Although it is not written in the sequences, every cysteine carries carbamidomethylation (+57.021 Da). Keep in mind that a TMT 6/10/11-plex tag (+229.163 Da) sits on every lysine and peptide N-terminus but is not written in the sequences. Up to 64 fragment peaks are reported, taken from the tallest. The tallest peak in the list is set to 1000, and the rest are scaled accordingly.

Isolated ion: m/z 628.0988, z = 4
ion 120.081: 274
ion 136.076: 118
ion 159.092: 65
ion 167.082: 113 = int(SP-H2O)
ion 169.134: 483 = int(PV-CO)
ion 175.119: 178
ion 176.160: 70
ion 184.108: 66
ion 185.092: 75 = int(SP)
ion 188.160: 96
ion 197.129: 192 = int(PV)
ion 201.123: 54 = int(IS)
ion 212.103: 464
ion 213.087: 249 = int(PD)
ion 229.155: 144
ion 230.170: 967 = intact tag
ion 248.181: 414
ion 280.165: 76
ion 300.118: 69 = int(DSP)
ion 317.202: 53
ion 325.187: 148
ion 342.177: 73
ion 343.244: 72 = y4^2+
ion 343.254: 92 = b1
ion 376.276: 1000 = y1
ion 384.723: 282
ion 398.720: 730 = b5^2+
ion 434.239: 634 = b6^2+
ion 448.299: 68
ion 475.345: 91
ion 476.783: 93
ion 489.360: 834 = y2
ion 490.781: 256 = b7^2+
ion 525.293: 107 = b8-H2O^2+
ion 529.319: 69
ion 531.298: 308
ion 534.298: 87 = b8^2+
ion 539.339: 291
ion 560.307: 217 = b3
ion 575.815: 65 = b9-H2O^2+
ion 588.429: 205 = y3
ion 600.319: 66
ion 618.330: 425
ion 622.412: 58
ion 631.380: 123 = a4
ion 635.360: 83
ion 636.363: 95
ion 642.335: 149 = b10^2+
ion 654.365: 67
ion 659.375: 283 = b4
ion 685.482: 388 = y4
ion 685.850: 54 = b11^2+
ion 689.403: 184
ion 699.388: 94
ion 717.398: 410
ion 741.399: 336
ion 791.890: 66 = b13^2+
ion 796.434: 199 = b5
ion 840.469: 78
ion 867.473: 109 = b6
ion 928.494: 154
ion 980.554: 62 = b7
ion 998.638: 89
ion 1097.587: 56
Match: IGCVHAISTDSPDLEPVLK [almost certain]
Modified residues: only the fixed ones | Formula: C105[13C]8H187N25[15N]2O34S | Calculated monoisotopic mass: 2508.3664 Da | Error: -0.1 ppm | Taxon: Mus musculus | Specificity: one end was not made by the enzyme | Residues the ladder does not order: G2-C3, T9-D10, P12-D13, L14-E15

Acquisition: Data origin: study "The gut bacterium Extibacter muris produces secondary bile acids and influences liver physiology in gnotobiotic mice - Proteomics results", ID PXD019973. The material is from Mus musculus. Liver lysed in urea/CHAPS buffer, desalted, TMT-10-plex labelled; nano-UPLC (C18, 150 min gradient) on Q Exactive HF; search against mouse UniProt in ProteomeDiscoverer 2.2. The proteins were cleaved with trypsin. Spectra were acquired on Q Exactive HF.